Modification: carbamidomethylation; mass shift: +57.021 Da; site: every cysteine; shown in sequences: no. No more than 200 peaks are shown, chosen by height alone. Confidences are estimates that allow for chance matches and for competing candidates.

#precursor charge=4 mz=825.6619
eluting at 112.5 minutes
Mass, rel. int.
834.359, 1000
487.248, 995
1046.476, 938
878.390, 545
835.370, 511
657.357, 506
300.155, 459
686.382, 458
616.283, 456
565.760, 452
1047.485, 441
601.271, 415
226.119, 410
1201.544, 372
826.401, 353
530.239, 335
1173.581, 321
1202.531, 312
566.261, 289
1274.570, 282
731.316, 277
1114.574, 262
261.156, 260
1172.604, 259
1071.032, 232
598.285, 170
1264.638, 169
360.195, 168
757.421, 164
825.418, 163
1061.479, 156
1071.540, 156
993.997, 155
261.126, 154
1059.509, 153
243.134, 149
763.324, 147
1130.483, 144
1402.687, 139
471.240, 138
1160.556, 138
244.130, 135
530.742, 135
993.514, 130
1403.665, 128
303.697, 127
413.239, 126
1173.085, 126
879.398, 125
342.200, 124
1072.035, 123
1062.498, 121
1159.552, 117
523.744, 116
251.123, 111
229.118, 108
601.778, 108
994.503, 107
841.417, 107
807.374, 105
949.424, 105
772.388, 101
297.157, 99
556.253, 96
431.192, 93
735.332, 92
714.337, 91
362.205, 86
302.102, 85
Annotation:
internal-PQ 226.119
internal-EV 229.118
internal-IE 243.134
y(4)²⁺ 244.130
a(2) 251.123
y(2) 261.156
internal-APQ 297.157
internal-IEV 342.200
y(7)-NH3²⁺ 431.192
y(4) 487.248
y(9)²⁺ 523.744
b(9)²⁺ 530.239
b(9)²⁺ 13C 530.742
b(10)²⁺ 565.760
b(10)²⁺ 13C 566.261
y(5)-H2O 598.285
b(11)²⁺ 601.271
y(5) 616.283
y(6) 731.316
a(6) 735.332
b(6) 763.324
b(7) 834.359
b(7) 13C 835.370
y(7) 878.390
y(7) 13C 879.398
y(8) 949.424
y(17)²⁺ 993.514
y(9) 1046.476
y(9) 13C 1047.485
b(19)²⁺ 1071.032
b(19)²⁺ 13C 1071.540
b(19)²⁺ 13C2 1072.035
y(10) 1159.552
y(10) 13C 1160.556
b(11) 1201.544
y(11) 1274.570
y(12) 1402.687
Sequence: FMAEHFAPQAAIEVLEIKDLPAFDEPENK
Reliability: high
Other contenders: none
PTMs: none
Elemental formula: C151H227N35O46S
Precursor mass error: -1.1 ppm
Intensity explained: 64%
Backbone bonds with an ion: 16 of 28
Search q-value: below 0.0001
Protein match: NAD(P)H-dependent oxidoreductase (IGS65_008590, A0AAX1K2G5)
Precursor neutral mass: 3298.618 Da
Residues whose order the peaks leave open: F1-F6, P8-Q9, E13-I17, P26-E27, N28-K29
Likely co-fragmented peptide: LADIIM[Oxidation]VLAPDEIQKDIYKDEIAPNLSAGK/4 at m/z 825.69, with b(3) 300.155, y(4) 362.205, b(4) 413.239, y(7) 686.382, y(8) 757.421, y(11) 1114.574

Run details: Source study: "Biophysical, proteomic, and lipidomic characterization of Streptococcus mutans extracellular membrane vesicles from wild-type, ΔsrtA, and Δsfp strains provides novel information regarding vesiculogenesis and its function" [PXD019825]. Sampled organism(s): Streptococcus mutans serotype C. The peptides come from proteins digested with trypsin. The spectra were recorded on Q Exactive HF.